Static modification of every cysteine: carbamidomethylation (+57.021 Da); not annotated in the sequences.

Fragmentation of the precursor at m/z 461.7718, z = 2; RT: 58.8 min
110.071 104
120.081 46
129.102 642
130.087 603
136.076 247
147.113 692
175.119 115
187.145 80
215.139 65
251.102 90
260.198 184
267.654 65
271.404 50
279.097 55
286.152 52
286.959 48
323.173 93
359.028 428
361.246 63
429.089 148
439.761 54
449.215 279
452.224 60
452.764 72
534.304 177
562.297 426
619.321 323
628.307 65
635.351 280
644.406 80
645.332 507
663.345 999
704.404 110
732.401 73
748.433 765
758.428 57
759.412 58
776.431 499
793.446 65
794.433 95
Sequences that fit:
  REYITLK | secure
PTMs: none
Chemical formula: C42H71N11O12
Precursor error: +0.7 ppm
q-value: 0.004
Species: Saccharomyces cerevisiae
Measured neutral mass: 921.529 Da
Residues whose order the peaks leave open: R1-E2
Annotation: [(129.102, "y1-H2O"), (130.087, "y1-NH3"), (136.076, "imm. Y"), (147.113, "y1"), (187.145, "int(IT-CO)"), (215.139, "int(IT)"), (260.198, "y2"), (286.152, "b2"), (323.173, "b5-H2O++"), (361.246, "y3"), (449.215, "b3"), (452.764, "parent-H2O++"), (534.304, "a4"), (562.297, "b4"), (635.351, "a5"), (645.332, "b5-H2O"), (663.345, "b5"), (748.433, "y6-H2O"), (758.428, "b6-H2O"), (759.412, "b6-NH3"), (776.431, "b6")]

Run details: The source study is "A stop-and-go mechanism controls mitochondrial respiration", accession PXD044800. Sample species: Saccharomyces cerevisiae. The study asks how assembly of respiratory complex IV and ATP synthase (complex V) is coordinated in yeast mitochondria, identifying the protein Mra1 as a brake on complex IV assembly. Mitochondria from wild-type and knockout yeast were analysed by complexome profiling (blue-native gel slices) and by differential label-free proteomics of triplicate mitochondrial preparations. The sample: material: mitochondria. Enzymatic digestion was performed using trypsin. Instrument used: Orbitrap Exploris 480.